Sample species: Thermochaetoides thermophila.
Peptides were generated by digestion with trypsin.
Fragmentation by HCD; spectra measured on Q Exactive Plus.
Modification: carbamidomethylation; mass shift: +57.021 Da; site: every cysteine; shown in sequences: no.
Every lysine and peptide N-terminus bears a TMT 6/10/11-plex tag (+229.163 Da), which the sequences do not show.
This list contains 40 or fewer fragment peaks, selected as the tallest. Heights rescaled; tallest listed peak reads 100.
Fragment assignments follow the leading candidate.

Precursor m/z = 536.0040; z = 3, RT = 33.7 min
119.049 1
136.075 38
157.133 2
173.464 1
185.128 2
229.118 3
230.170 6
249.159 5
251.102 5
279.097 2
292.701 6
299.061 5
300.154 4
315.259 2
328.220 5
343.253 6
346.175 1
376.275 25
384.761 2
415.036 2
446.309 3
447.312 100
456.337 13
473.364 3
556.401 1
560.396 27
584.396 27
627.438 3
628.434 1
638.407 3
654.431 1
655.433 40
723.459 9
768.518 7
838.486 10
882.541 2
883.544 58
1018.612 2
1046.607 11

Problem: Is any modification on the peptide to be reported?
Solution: Negative.

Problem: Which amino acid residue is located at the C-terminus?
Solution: Lysine, i.e. K.

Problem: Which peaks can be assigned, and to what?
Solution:
m/z 136.08: imm Y
m/z 157.13: internal-AL-CO
m/z 185.13: internal-AL
m/z 229.12: internal-LD
m/z 230.17: intact tag
m/z 251.10: internal-DY-CO
m/z 279.10: internal-DY
m/z 300.15: internal-ALD
m/z 315.26: a_1
m/z 343.25: b_1
m/z 376.28: y_1
m/z 447.31: y_2
m/z 456.34: b_2
m/z 556.40: a_3
m/z 560.40: y_3
m/z 584.40: b_3
m/z 627.44: a_4
m/z 638.41: b_4-NH3
m/z 655.43: b_4
m/z 723.46: y_4
m/z 768.52: b_5
m/z 838.49: y_5
m/z 883.54: b_6
m/z 1018.61: a_7
m/z 1046.61: b_7

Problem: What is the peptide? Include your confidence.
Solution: LIQALDYIAK (secure)

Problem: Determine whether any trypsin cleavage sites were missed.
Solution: It has none.

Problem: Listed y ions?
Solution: y1, y2, y3, y4 and y5.

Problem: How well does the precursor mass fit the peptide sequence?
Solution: The computed m/z is 536.0042; the error is therefore -0.3 ppm.

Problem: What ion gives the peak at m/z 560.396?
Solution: At m/z 560.396 the ion is y_3, which denotes the last 3 residues (IAK), charge 1+.